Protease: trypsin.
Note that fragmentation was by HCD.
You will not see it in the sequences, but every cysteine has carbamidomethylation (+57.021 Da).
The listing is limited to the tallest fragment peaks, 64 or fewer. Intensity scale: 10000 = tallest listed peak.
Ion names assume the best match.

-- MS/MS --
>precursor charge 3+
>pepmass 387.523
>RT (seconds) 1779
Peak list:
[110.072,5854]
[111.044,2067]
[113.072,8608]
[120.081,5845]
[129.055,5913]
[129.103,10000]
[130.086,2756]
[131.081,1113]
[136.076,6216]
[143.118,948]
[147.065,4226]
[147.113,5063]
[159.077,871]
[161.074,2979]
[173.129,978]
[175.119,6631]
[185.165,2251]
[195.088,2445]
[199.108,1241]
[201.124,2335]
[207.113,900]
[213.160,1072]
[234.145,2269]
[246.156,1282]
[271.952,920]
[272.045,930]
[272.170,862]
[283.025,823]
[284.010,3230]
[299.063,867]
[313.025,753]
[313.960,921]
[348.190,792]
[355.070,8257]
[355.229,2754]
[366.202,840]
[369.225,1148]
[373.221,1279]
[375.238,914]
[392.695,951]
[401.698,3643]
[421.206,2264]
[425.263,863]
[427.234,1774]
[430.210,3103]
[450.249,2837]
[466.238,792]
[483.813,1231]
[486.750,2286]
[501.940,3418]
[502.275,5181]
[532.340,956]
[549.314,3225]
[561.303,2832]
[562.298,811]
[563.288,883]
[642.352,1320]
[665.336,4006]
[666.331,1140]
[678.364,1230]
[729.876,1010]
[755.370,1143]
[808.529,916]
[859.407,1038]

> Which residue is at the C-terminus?
Lysine, symbol K.

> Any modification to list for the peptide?
No modification to report.

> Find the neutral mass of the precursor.
Multiplying (m/z − 1.00728) by 3 gives a neutral mass of 1159.547 Da.

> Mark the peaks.
147.113 y1, 234.145 y2, 348.190 y3, 665.336 y6, 401.698 y7(2+), 859.407 y8, 430.210 y8(2+), 486.750 y9(2+), 129.103 y1-H2O, 130.086 y1-NH3, 392.695 y7-H2O(2+), 421.206 y8-H2O(2+), 161.074 a2, 110.072 Imm-H

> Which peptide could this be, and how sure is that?
  GMIGHSMVNSK (confident)

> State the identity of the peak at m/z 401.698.
m/z 401.698 = y7(2+); the last 7 residues (HSMVNSK), charge 2+.

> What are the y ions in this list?
y1, y2, y3, y6, y7, y8 and y9.

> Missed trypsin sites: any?
There are none.